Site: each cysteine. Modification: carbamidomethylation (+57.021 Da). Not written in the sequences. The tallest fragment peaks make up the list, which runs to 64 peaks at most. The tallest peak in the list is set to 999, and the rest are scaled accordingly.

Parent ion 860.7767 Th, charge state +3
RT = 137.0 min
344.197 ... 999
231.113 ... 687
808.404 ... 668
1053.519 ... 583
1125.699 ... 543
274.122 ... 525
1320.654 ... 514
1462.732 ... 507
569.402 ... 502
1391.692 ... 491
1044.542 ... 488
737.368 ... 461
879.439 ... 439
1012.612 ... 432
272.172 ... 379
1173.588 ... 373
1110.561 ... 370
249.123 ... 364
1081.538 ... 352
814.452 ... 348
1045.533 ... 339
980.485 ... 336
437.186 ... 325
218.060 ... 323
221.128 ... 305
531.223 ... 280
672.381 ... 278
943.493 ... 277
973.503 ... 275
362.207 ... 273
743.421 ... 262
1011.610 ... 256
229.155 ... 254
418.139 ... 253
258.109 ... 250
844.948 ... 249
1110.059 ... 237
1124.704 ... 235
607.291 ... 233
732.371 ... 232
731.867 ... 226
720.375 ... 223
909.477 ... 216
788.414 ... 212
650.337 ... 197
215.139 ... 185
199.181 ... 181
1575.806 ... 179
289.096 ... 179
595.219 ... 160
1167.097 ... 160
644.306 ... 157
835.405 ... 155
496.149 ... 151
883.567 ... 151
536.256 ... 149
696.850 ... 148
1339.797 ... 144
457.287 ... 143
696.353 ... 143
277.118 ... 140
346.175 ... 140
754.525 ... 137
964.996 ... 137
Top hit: FTLLCQELLAAFETEAANTGKPR (very high, 99%)
Elemental formula: C114H182N30O36S | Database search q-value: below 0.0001 | Precursor neutral mass: 2579.308 Da
Peak annotations: 344.197 (b3-H2O+), 231.113 (b2-H2O+), 1053.519 (y19++), 1320.654 (y12+), 1462.732 (y14+), 1391.692 (y13+), 1044.542 (y10+), 272.172 (y2+), 1173.588 (y11+), 1110.561 (y20++ 13C), 249.123 (b2+), 814.452 (y8+), 221.128 (a2+), 531.223 (internal LCQE), 672.381 (y6+), 943.493 (y9+), 973.503 (y18++), 362.207 (b3+), 743.421 (y7+), 418.139 (internal CQE), 258.109 (internal QE), 844.948 (y16++), 1110.059 (y20++), 732.371 (y14++ 13C), 731.867 (y14++), 909.477 (y17++), 788.414 (y15++), 215.139 (internal TL), 1575.806 (y15+), 289.096 (internal CQ), 696.850 (y13++ 13C), 457.287 (y4+), 696.353 (y13++), 277.118 (internal FE), 964.996 (y18-NH3++)
Probably mixed in: LCYVALDFEQEMTTAASSSSLEK, charge 3, m/z 860.73; its peaks: 274.122 (b2+), 437.186 (b3+), 536.256 (b4+), 607.291 (b5+), 650.337 (y6+), 720.375 (b6+), 737.368 (y7+), 808.404 (y8+), 835.405 (b7+), 879.439 (y9+), 980.485 (y10+), 1081.538 (y11+)

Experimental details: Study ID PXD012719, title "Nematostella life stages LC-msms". The sample derives from Nematostella vectensis. For digestion, trypsin was used. Acquisition details: instrument Q Exactive, fragmentation HCD.